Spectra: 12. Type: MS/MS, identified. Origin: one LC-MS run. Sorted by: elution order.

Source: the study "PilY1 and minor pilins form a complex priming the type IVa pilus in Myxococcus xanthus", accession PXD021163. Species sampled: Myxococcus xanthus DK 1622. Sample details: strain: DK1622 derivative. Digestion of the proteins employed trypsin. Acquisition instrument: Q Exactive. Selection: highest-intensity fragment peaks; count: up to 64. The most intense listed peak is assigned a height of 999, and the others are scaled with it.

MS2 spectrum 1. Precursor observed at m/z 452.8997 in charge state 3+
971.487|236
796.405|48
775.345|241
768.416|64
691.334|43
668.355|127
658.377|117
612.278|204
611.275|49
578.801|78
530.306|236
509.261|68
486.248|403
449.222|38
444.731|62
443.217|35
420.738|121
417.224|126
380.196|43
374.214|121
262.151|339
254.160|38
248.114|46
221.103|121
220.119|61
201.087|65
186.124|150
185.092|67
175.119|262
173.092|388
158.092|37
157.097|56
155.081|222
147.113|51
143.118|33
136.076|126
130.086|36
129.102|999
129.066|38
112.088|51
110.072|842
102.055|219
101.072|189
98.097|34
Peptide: AEGKPSEQGVAQR
Reliability: 90%
PTMs: none
Theoretical neutral mass: 1355.6793 Da
Mass error: -1.5 ppm
Organism: Myxococcus xanthus
Labelled peaks: 101.072 is Q immonium, 102.055 is E immonium, 112.088 is R-NH3 immonium, 158.092 is y1-NH3, 173.092 is a2, 175.119 is y1, 185.092 is b4-NH3 2+, 201.087 is b2, 374.214 is y3, 486.248 is y9 2+, 530.306 is y5, 578.801 is y11 2+, 971.487 is y9

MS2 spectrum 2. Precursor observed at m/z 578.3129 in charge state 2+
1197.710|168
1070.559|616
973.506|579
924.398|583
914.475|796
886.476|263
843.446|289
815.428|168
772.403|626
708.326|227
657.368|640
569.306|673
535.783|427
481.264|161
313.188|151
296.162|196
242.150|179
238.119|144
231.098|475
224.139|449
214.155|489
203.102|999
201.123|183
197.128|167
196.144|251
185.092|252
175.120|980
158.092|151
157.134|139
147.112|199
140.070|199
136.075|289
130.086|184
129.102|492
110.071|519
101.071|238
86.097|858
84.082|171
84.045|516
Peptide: QLAAGNAGVAQR
Reliability: 90%
PTMs: none
Theoretical neutral mass: 1154.6156 Da
Mass error: -3.8 ppm
Organism: Myxococcus xanthus
Labelled peaks: 84.045 is Q-NH3 immonium, 86.097 is L/I immonium, 101.071 is a1, 158.092 is y1-NH3, 175.120 is y1, 214.155 is a2, 224.139 is b2-H2O, 242.150 is b2, 296.162 is b3-NH3, 313.188 is b3, 569.306 is precursor-H2O 2+, 772.403 is y8, 843.446 is y9, 914.475 is y10

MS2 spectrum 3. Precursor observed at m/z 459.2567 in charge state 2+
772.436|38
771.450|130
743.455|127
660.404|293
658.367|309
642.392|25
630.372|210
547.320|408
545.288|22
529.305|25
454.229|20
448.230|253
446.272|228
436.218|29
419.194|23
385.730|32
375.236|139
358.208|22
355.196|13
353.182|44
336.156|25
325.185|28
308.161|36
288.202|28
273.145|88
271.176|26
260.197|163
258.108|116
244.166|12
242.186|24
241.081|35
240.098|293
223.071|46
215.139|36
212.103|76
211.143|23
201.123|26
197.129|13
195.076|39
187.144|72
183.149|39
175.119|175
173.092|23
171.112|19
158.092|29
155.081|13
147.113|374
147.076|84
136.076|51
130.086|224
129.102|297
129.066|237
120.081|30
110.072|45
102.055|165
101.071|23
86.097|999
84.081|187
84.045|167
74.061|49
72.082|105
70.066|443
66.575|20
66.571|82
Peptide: EQLTASIR
Reliability: 99%
PTMs: none
Theoretical neutral mass: 916.4978 Da
Mass error: +1.1 ppm
Organism: Myxococcus xanthus
Labelled peaks: 74.061 is T immonium, 84.045 is E-H2O immonium, 86.097 is L/I immonium, 101.071 is Q immonium, 102.055 is a1, 155.081 is internal TA-H2O, 158.092 is y1-NH3, 173.092 is internal TA, 175.119 is y1, 187.144 is internal LT-CO, 197.129 is internal LT-H2O, 201.123 is internal SI, 215.139 is internal LT, 240.098 is b2-H2O, 241.081 is b2-NH3, 258.108 is b2, 271.176 is y2-NH3, 288.202 is y2, 353.182 is b3-H2O, 358.208 is y3-NH3, 375.236 is y3, 385.730 is y7-H2O 2+, 446.272 is y4, 454.229 is b4-H2O, 529.305 is y5-H2O, 547.320 is y5, 642.392 is y6-H2O, 660.404 is y6

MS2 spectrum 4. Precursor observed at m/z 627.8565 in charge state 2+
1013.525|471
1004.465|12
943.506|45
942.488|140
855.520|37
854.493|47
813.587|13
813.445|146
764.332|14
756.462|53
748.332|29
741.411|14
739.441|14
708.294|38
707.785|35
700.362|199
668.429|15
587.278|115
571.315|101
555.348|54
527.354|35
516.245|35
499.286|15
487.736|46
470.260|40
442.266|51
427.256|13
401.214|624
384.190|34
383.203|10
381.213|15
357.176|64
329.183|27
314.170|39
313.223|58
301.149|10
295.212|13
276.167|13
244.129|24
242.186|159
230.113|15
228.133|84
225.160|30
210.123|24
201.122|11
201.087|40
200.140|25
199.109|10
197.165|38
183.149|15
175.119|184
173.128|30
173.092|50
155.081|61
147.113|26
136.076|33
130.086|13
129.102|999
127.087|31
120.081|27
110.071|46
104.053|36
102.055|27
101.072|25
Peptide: LKAEIIADPER
Reliability: 99%
PTMs: none
Theoretical neutral mass: 1253.6980 Da
Mass error: +0.4 ppm
Organism: Myxococcus xanthus
Labelled peaks: 102.055 is E immonium, 173.092 is internal AE-CO, 175.119 is y1, 200.140 is internal KA, 201.087 is internal AE, 225.160 is b2-NH3, 242.186 is b2, 295.212 is b3-H2O, 313.223 is b3, 314.170 is internal AEI, 329.183 is internal KAE, 383.203 is y3-H2O, 384.190 is y3-NH3, 401.214 is y3, 427.256 is internal AEII, 442.266 is b4, 516.245 is y4, 527.354 is a5, 555.348 is b5, 571.315 is y10 2+, 587.278 is y5, 668.429 is b6, 700.362 is y6, 813.445 is y7, 854.493 is b8, 942.488 is y8, 1013.525 is y9

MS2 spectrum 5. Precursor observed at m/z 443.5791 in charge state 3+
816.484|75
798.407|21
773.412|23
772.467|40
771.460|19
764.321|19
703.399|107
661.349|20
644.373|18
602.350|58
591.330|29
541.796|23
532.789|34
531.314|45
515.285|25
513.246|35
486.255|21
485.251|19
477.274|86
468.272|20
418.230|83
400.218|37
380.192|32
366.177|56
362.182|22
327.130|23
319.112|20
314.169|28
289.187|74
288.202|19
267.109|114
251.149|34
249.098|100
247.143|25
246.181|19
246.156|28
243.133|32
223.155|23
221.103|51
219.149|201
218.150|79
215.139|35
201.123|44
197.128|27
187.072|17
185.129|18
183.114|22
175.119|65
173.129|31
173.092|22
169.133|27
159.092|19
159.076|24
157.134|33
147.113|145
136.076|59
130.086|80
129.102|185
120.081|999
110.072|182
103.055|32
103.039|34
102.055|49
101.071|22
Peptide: FVEHLTAIEAAK
Reliability: 99%
PTMs: none
Theoretical neutral mass: 1327.7136 Da
Mass error: +1.4 ppm
Organism: Myxococcus xanthus
Labelled peaks: 102.055 is E immonium, 110.072 is H immonium, 120.081 is F immonium, 129.102 is y1-H2O, 130.086 is y1-NH3, 147.113 is y1, 157.134 is internal AI-CO, 173.092 is internal TA, 185.129 is internal AI, 197.128 is internal LT-H2O, 201.123 is y2-NH3, 215.139 is internal LT, 218.150 is y2, 219.149 is a2, 223.155 is internal HL-CO, 243.133 is internal IE, 247.143 is b2, 249.098 is internal EH-H2O, 251.149 is internal HL, 267.109 is internal EH, 289.187 is y3, 314.169 is internal AIE, 362.182 is internal EHL-H2O, 366.177 is internal VEH, 380.192 is internal EHL, 400.218 is y4-H2O, 418.230 is y4, 468.272 is y9-H2O 2+, 477.274 is y9 2+, 485.251 is a4, 513.246 is b4, 531.314 is y5, 532.789 is y10-H2O 2+, 541.796 is y10 2+, 591.330 is y11 2+, 602.350 is y6, 703.399 is y7, 798.407 is b7, 816.484 is y8

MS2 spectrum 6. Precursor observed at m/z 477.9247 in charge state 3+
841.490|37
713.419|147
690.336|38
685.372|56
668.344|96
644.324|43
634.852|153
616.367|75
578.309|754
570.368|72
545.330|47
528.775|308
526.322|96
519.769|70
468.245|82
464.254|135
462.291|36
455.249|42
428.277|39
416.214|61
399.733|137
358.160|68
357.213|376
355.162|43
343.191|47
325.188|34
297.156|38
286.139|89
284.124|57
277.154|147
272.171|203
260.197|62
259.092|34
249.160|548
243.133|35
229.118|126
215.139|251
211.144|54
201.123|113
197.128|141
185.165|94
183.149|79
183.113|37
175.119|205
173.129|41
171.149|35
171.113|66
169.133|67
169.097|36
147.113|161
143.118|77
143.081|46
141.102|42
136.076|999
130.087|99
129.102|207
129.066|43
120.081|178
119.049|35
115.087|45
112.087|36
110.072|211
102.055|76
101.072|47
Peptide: YLVEELGAERPR
Reliability: 99%
PTMs: none
Theoretical neutral mass: 1430.7518 Da
Mass error: +0.3 ppm
Organism: Myxococcus xanthus
Labelled peaks: 101.072 is internal GA-CO, 102.055 is E immonium, 112.087 is R-NH3 immonium, 129.066 is internal GA, 136.076 is Y immonium, 143.118 is internal LG-CO, 171.113 is internal LG, 175.119 is y1, 201.123 is internal VE-CO, 215.139 is internal EL-CO, 229.118 is internal VE, 243.133 is internal EL, 249.160 is a2, 259.092 is internal EE, 272.171 is y2, 277.154 is b2, 343.191 is y6 2+, 358.160 is internal VEE, 399.733 is y7 2+, 428.277 is y3, 455.249 is y8-H2O 2+, 464.254 is y8 2+, 519.769 is y9-H2O 2+, 528.775 is y9 2+, 578.309 is y10 2+, 634.852 is y11 2+, 668.344 is y6-NH3, 685.372 is y6

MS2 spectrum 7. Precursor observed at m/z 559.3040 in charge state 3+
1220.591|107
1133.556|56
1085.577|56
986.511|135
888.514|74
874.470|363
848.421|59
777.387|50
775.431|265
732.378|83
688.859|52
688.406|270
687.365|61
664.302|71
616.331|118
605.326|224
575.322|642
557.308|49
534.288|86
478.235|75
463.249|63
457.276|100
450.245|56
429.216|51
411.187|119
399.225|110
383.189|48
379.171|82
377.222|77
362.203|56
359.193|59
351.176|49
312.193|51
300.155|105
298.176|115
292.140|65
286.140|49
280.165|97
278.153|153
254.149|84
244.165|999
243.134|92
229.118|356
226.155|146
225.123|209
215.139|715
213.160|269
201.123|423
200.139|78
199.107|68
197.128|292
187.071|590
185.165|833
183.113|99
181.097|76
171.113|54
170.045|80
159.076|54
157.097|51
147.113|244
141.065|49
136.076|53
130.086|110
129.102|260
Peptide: LVSPGHVADLAGSIDPK
Reliability: 99%
PTMs: none
Theoretical neutral mass: 1674.8941 Da
Mass error: -2.3 ppm
Organism: Myxococcus xanthus
Labelled peaks: 129.102 is y1-H2O, 130.086 is y1-NH3, 147.113 is y1, 185.165 is a2, 213.160 is b2, 226.155 is y2-H2O, 244.165 is y2, 286.140 is internal VAD, 292.140 is internal PGH, 300.155 is y6-NH3 2+, 359.193 is y3, 379.171 is internal SPGH, 399.225 is internal VADL, 534.288 is y11-H2O 2+, 616.331 is y6, 687.365 is y7, 688.859 is y14 2+, 732.378 is y15 2+, 986.511 is y10, 1085.577 is y11
Likely also present: ELGELPTVMK (2+), giving 243.134 is b2, 278.153 is y2, 377.222 is y3, 575.322 is y5, 688.406 is y6, 874.470 is y8

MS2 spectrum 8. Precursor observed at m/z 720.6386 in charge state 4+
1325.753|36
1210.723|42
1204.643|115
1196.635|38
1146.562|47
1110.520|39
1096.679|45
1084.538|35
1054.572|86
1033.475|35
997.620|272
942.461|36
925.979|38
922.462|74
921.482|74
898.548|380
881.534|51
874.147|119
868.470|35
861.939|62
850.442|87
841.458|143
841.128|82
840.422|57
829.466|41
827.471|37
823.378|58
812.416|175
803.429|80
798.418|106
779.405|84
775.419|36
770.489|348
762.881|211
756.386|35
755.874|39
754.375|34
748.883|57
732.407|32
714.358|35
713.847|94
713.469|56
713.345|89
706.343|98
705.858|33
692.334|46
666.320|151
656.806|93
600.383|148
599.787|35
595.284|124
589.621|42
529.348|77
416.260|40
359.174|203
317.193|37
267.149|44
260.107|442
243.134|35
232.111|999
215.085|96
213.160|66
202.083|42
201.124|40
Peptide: C(+57.02)VVISNVTGRPYAHDNVVQGLALQLR
Reliability: 99%
PTMs: carbamidomethylation on C1
Theoretical neutral mass: 2878.5236 Da
Mass error: +0.6 ppm
Organism: Myxococcus xanthus
Labelled peaks: 201.124 is internal IS, 202.083 is internal SN, 213.160 is internal VI, 232.111 is a2, 260.107 is b2, 359.174 is b3, 416.260 is y3, 529.348 is y4, 595.284 is b16 3+, 600.383 is y5, 713.469 is y6, 770.489 is y7, 803.429 is y22 3+, 841.128 is y23 3+, 841.458 is y23 3+ isotope, 874.147 is y24 3+, 898.548 is y8, 997.620 is y9, 1054.572 is y19 2+, 1096.679 is y10, 1204.643 is y22 2+, 1210.723 is y11, 1325.753 is y12

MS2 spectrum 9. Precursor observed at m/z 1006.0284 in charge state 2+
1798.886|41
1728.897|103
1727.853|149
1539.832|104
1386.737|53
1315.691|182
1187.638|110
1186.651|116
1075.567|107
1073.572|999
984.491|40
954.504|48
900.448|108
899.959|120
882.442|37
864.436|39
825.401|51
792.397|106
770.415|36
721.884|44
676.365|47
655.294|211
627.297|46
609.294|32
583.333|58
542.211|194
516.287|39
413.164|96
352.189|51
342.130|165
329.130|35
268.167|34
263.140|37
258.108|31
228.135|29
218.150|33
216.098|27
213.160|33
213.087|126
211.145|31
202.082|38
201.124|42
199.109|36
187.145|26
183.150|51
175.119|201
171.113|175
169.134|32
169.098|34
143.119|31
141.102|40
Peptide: VALPDEAELPALFEAQAAR
Reliability: 99%
PTMs: none
Theoretical neutral mass: 2010.0422 Da
Mass error: +0.0 ppm
Organism: Myxococcus xanthus
Labelled peaks: 141.102 is internal PA-CO, 143.119 is a2, 169.098 is internal PA, 171.113 is b2, 175.119 is y1, 183.150 is internal LP-CO, 211.145 is internal LP, 213.087 is internal PD, 342.130 is internal PDE, 413.164 is internal PDEA, 516.287 is y5, 542.211 is internal PDEAE, 655.294 is internal PDEAEL, 792.397 is y7, 825.401 is b8, 864.436 is y16 2+, 1073.572 is y10, 1186.651 is y11, 1315.691 is y12, 1386.737 is y13, 1727.853 is y16

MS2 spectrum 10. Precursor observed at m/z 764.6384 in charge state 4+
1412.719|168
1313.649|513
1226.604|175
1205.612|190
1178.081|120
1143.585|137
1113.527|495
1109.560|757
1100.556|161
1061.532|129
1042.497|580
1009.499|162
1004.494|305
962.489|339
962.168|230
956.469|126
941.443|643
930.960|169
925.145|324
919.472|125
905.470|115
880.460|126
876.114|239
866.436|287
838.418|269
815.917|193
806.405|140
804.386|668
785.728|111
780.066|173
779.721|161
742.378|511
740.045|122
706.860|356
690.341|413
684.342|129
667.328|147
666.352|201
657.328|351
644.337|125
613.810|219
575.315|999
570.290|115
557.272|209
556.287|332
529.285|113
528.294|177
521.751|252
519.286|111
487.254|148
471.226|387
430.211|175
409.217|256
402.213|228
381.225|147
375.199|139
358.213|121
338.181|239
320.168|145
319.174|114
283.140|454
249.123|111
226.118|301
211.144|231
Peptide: GPQFASLHPLFETFAVSLATHNDSIAER
Reliability: 99%
PTMs: none
Theoretical neutral mass: 3054.5199 Da
Mass error: +1.5 ppm
Organism: Myxococcus xanthus
Labelled peaks: 211.144 is internal PL, 226.118 is internal PQ, 249.123 is internal TF, 283.140 is b3, 338.181 is internal SLH, 358.213 is internal PLF, 375.199 is y3, 402.213 is a4, 409.217 is internal ASLH, 430.211 is b4, 471.226 is y8 2+, 487.254 is internal PLFE, 521.751 is y9 2+, 557.272 is y10 2+, 575.315 is y5, 613.810 is y11 2+, 644.337 is internal PQFASL, 657.328 is y12 2+, 684.342 is b7-NH3, 690.341 is y6, 706.860 is y13 2+, 740.045 is y20 3+, 742.378 is y14 2+, 785.728 is y21 3+, 804.386 is y7, 815.917 is y15 2+, 838.418 is b8, 866.436 is y16 2+, 876.114 is y24 3+, 925.145 is y25 3+, 930.960 is y17 2+, 941.443 is y8, 1004.494 is y18 2+, 1042.497 is y9, 1100.556 is y20-H2O 2+, 1109.560 is y20 2+, 1113.527 is y10, 1178.081 is y21 2+, 1226.604 is y11, 1313.649 is y12, 1412.719 is y13

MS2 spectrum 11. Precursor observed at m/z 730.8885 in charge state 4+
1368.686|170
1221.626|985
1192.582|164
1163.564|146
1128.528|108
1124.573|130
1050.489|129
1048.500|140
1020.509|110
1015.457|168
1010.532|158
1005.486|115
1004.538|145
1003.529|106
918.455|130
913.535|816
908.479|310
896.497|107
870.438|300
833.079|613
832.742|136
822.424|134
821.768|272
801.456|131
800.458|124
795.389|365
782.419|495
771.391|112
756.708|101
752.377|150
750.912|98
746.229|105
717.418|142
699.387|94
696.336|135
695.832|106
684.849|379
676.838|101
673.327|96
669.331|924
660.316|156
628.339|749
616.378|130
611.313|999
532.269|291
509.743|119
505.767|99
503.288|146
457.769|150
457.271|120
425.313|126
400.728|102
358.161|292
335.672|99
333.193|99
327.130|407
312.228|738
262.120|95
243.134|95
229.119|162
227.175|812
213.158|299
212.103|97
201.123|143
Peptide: VVLLIDEVDKADLEFPNDLLHELDR
Reliability: 90%
PTMs: none
Theoretical neutral mass: 2919.5230 Da
Mass error: +0.7 ppm
Organism: Myxococcus xanthus
Labelled peaks: 312.228 is b3, 327.130 is internal PND, 358.161 is internal IDE, 425.313 is b4, 505.767 is y8 2+, 532.269 is y4, 611.313 is y10 2+, 669.331 is y5, 684.849 is y11 2+, 756.708 is y19 3+, 782.419 is y6, 832.742 is y21 3+, 870.438 is y22 3+, 1010.532 is y8, 1020.509 is y17 2+, 1124.573 is y9, 1221.626 is y10, 1368.686 is y11

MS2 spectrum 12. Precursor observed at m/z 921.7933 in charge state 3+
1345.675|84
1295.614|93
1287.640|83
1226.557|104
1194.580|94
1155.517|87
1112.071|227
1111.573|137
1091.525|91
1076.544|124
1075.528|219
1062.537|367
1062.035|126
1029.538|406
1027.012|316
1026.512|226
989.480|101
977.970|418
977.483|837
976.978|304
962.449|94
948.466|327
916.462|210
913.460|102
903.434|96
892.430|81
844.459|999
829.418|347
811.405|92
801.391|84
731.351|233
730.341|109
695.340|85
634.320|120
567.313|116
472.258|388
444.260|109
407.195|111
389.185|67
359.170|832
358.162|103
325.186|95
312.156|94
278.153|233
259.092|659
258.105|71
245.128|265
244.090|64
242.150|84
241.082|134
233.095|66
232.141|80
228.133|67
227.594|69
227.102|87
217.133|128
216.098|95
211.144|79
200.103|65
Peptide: EEVPFNIPFITMTSQGQPLNIEMK
Reliability: 90%
PTMs: none
Theoretical neutral mass: 2762.3659 Da
Mass error: -2.8 ppm
Labelled peaks: 241.082 is b2-H2O, 259.092 is b2, 278.153 is y2, 325.186 is internal NIP, 358.162 is b3, 359.170 is internal PFN, 389.185 is y3-H2O, 407.195 is y3, 472.258 is internal PFNI, 567.313 is internal PLNIE, 634.320 is y5, 811.405 is b7-H2O, 844.459 is y7, 1029.538 is y9, 1345.675 is y12